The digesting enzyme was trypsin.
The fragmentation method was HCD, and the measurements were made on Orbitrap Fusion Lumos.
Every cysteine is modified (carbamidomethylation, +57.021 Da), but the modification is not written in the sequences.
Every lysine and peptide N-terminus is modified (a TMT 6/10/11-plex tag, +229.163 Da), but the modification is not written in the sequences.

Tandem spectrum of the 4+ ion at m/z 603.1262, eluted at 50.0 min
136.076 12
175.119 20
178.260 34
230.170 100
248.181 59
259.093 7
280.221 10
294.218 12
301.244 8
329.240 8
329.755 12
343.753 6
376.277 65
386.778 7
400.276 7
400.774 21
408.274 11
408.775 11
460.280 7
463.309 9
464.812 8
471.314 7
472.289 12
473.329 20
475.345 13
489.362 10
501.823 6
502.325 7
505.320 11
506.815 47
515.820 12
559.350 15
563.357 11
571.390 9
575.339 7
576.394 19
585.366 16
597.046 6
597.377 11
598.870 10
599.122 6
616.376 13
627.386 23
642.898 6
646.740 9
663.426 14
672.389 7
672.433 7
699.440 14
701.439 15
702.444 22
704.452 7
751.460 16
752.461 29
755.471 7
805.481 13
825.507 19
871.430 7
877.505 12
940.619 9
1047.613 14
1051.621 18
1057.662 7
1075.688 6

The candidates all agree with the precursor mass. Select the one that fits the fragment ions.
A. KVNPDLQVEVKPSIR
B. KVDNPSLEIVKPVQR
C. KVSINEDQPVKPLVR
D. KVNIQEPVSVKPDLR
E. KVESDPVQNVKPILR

Answer: A
Matched fragment ions of the b and y series: 15 for A, 6 for B, 4 for C, 6 for D and 5 for E.

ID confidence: 0.99
Peak assignments:
ion	m/z
y1+	175.119
y4+	472.289
y6++	464.812
y7+	1057.662
y9++	642.898
y10++	699.440
y12++	805.481
y13+++	575.339
b1++	294.218
b2++	343.753
b3++	400.774
b5++	506.815
b6++	563.357
b7++	627.386
b11+++	646.740
p-NH3++++	598.870
cleaved tag	230.170
p-NH3++++ isotope	599.122